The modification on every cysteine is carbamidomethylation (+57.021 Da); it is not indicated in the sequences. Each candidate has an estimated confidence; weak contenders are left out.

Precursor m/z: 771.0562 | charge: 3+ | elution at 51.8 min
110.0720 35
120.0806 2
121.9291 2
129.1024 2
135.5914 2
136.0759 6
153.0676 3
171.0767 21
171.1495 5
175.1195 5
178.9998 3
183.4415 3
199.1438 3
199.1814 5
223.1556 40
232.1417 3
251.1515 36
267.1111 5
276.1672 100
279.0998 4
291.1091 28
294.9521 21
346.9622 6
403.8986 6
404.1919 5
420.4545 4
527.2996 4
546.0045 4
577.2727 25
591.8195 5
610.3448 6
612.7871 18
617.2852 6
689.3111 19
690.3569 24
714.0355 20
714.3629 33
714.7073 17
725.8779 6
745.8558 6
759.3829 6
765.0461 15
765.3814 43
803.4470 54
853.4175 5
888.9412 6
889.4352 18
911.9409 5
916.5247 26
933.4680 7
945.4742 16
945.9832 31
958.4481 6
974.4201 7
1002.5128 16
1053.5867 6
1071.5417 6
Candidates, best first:
1. (ac)-EHILATGSYDEHILLWDTR	0.90
Calculated monoisotopic mass: 2310.1281 Da
Error: +8.1 ppm
Intensity explained: 69%
From protein: Diphthine methyltransferase (DPH7, Q9BTV6)
Location: 252-270
Order not fixed by the main ion series: H2-I3, T6-D10, W16-D17
Fragment ions: 110.0720 immonium H, 136.0759 immonium Y, 175.1195 y1, 223.1556 internal HI-CO, 251.1515 internal HI, 267.1111 internal EH, 276.1672 y2, 279.0998 internal YD, 291.1091 b2-H2O, 404.1919 b3-H2O, 527.2996 y8^2, 577.2727 y4, 591.8195 y9^2, 689.3111 b12-H2O^2, 690.3569 y5, 714.0355 y18^3, 745.8558 b13-H2O^2, 765.0461 parent-H2O^3, 765.3814 parent-NH3^3, 803.4470 y6, 853.4175 y14^2, 888.9412 y15^2, 916.5247 y7, 945.4742 y16^2, 945.9832 y16^2 iso1, 1053.5867 y8

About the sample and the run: The biological source of the sample is Homo sapiens. Digestion of the proteins employed trypsin. Ions fragmented via HCD.